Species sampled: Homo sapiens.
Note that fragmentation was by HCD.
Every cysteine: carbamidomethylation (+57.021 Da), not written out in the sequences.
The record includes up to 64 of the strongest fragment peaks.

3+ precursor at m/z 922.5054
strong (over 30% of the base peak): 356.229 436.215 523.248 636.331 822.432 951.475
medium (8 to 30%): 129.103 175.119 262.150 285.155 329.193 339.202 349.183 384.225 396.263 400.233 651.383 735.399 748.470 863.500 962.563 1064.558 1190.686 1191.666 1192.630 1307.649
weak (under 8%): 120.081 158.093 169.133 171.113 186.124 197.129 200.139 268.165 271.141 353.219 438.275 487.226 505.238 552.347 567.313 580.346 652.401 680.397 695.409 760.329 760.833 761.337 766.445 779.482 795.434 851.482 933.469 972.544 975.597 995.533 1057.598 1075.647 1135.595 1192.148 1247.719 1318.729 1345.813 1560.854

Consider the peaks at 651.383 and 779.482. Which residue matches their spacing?
The gap comes to 128.099. The residue that fits is lysine (K), residue mass 128.095.

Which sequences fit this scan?
LGNVPVAKPVGVDVIN[Deamidated]GALESVLSSSSR (confidence 99%)

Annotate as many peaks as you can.
y1-NH3 (158.093), int(VP-CO) (169.133), b2 (171.113), y1 (175.119), int(VP) (197.129), int(AK) (200.139), y2 (262.150), int(PVA) (268.165), int(GNV) (271.141), b3 (285.155), y3 (349.183), int(PVGV) (353.219), a4 (356.229), b4 (384.225), int(PVAK) (396.263), y4 (436.215), y5-H2O (505.238), y5 (523.248), a6 (552.347), int(PVGVDV) (567.313), b6 (580.346), y6 (636.331), b7 (651.383), y7 (735.399), b8 (779.482), y8 (822.432), b18++ (851.482), y9-H2O (933.469), y9 (951.475), b20++ (972.544), b10 (975.597), y10 (1064.558), y11 (1135.595), y13 (1307.649)